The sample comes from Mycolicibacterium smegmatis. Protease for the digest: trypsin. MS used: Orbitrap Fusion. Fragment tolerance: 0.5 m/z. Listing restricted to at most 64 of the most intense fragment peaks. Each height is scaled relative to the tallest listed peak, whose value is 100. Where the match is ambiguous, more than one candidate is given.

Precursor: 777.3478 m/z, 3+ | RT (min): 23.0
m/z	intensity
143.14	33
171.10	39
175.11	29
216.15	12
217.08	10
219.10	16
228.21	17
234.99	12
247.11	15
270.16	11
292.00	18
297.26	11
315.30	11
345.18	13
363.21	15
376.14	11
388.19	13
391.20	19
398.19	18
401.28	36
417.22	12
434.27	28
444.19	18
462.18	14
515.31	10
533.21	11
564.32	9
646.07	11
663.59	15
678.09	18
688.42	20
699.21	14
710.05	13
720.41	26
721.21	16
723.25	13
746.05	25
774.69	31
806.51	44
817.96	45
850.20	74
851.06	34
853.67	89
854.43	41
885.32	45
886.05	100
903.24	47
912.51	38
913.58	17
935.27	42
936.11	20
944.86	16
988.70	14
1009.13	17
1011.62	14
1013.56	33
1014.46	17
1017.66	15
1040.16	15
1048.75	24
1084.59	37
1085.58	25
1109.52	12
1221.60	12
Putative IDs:
1) VAGSM[Oxidation]VASGDM[Oxidation]AHATHPNYPER (0.99)
Chemical formula: C96H148N30O34S2; Theoretical neutral mass: 2329.0216 Da; Mass error: +0.0 ppm; Explained intensity: 47%; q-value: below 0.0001; Source protein: Probable M18 family aminopeptidase 2 (apeB, I7FLC6); Measured neutral mass: 2329.022 Da
Ion assignments:
143.14	33	a_2+
171.10	39	b_2+
175.11	29	y_1+
216.15	12	?
217.08	10	?
219.10	16	?
228.21	17	b_3+
234.99	12	?
247.11	15	?
270.16	11	?
292.00	18	?
297.26	11	b_4-H2O+
315.30	11	b_4+
345.18	13	?
363.21	15	?
376.14	11	?
388.19	13	?
391.20	19	?
398.19	18	?
401.28	36	y_3+
417.22	12	?
434.27	28	a_5+
444.19	18	b_5-H2O+
462.18	14	b_5+
515.31	10	?
533.21	11	?
564.32	9	y_4+
646.07	11	?
663.59	15	?
678.09	18	?
688.42	20	?
699.21	14	?
710.05	13	b_15++
720.41	26	y_12++
721.21	16	?
723.25	13	?
746.05	25	?
774.69	31	?
806.51	44	y_14++
817.96	45	b_17-H2O++
850.20	74	y_15++
851.06	34	?
853.67	89	?
854.43	41	?
885.32	45	y_16++
886.05	100	?
903.24	47	?
912.51	38	y_7+
913.58	17	y_7+ M+1
935.27	42	y_17++
936.11	20	?
944.86	16	?
988.70	14	?
1009.13	17	?
1011.62	14	?
1013.56	33	y_8+
1014.46	17	y_8+ M+1
1017.66	15	?
1040.16	15	?
1048.75	24	?
1084.59	37	y_9+
1085.58	25	y_9+ M+1
1109.52	12	b_12+
1221.60	12	y_10+